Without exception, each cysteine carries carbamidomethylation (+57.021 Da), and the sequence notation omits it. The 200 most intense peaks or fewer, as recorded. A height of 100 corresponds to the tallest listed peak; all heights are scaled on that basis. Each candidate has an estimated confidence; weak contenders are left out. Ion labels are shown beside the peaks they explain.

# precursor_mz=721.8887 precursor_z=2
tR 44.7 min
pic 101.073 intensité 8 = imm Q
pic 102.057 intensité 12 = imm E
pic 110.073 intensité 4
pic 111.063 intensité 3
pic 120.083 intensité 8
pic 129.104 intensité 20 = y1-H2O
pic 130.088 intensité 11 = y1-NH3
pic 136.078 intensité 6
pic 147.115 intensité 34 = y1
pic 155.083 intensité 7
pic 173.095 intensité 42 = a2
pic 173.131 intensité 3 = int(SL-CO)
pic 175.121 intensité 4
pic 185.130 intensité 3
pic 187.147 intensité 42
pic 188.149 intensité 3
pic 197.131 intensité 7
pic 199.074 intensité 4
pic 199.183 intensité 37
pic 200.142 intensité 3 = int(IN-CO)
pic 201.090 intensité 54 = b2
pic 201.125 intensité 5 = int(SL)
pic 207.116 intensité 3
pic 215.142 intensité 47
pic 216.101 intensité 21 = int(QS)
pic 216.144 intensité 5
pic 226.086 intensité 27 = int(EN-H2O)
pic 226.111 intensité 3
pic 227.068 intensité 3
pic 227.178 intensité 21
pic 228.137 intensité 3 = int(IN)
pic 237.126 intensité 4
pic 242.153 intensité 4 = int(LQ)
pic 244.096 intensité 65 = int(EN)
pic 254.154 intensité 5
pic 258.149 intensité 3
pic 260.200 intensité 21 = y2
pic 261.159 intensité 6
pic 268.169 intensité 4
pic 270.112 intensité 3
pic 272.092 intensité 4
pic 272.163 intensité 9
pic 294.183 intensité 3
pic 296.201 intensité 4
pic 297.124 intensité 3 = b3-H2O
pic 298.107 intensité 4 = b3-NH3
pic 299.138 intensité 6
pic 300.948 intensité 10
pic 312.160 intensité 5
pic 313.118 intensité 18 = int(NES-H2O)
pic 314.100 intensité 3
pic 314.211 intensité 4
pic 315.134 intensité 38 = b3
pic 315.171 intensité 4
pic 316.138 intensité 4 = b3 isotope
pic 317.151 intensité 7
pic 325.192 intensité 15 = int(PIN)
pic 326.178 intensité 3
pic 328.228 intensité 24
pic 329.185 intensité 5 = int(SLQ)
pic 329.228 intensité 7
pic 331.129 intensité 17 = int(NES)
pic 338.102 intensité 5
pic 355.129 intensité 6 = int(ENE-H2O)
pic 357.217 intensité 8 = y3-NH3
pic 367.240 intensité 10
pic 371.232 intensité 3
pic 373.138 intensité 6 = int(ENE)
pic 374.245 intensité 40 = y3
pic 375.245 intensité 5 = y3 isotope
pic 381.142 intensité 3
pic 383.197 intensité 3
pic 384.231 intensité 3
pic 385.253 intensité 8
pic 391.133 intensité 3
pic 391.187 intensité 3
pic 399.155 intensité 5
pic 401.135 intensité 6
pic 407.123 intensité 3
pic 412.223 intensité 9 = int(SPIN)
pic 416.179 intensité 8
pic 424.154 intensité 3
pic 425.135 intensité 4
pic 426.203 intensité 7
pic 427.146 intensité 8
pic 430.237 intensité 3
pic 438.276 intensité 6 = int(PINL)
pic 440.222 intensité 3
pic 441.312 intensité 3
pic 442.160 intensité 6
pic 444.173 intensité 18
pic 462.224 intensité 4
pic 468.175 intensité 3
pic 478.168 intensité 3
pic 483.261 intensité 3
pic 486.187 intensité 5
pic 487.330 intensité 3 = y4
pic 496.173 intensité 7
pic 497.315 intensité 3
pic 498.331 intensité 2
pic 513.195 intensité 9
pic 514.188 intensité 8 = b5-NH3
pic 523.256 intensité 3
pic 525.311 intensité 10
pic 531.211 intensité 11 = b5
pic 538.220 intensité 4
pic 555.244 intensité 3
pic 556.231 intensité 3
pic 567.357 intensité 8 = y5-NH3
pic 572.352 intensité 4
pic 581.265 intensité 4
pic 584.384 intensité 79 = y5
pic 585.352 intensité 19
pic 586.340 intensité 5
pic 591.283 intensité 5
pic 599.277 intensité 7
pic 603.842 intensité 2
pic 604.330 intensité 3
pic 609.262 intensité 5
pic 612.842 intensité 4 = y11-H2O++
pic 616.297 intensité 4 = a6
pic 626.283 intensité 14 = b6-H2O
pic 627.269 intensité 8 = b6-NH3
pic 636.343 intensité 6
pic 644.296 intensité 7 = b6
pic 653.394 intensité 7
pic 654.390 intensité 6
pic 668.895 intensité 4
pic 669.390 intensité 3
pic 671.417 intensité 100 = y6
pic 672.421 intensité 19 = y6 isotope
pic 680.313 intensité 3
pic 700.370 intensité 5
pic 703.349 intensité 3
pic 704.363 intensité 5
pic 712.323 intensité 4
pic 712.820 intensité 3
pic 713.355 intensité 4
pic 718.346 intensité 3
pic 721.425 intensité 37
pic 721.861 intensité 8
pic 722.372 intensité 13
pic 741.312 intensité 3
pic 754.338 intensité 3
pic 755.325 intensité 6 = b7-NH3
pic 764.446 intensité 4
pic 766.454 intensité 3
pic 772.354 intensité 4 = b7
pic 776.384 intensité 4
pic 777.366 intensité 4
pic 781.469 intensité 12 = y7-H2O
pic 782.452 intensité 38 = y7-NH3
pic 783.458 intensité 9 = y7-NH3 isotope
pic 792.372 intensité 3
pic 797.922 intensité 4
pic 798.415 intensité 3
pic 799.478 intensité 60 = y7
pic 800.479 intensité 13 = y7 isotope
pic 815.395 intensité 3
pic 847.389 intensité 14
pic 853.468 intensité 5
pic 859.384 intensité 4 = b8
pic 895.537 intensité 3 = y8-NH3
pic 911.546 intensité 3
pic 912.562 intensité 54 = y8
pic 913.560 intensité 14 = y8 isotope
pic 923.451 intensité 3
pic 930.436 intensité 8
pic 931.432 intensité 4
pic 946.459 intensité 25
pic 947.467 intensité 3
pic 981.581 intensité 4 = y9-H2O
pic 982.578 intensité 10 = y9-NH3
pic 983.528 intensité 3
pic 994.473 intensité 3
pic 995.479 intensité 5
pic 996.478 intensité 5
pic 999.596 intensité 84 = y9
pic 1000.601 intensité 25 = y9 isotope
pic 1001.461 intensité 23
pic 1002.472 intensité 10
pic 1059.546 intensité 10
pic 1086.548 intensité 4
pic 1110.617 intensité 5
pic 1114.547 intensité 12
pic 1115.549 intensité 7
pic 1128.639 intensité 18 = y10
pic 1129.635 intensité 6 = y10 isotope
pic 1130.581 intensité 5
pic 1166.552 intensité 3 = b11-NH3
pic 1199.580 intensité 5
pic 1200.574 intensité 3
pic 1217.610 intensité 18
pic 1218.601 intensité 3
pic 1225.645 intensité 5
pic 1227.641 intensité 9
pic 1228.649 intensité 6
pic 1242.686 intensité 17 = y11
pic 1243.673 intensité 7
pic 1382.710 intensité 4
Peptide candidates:
#1 AENESLQSPINLK: 99%
Modified residues: none
Molecular formula: C61H103N17O23
Calculated mass: 1441.7413 Da
Precursor error: +14.9 ppm
Intensity explained: 56%
Bond coverage: 11 of 12
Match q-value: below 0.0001
Likely interfering peptide: LLSAIVEQQADEK, charge 2, m/z 722.39; its peaks: b2 227.178, b3 314.211, y3 391.187, y4 462.224, y6 718.346, y7 847.389, y8 946.459, y9 1059.546, y10 1130.581, y11 1217.610

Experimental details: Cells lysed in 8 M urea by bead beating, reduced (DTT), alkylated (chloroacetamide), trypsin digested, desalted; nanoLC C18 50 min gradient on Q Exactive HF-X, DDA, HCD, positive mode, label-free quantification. Experimental condition: material: bacterial cells; medium: meat simulation medium; time: exponential growth phase. The sample was digested using trypsin. Setup: Q Exactive HF-X, HCD.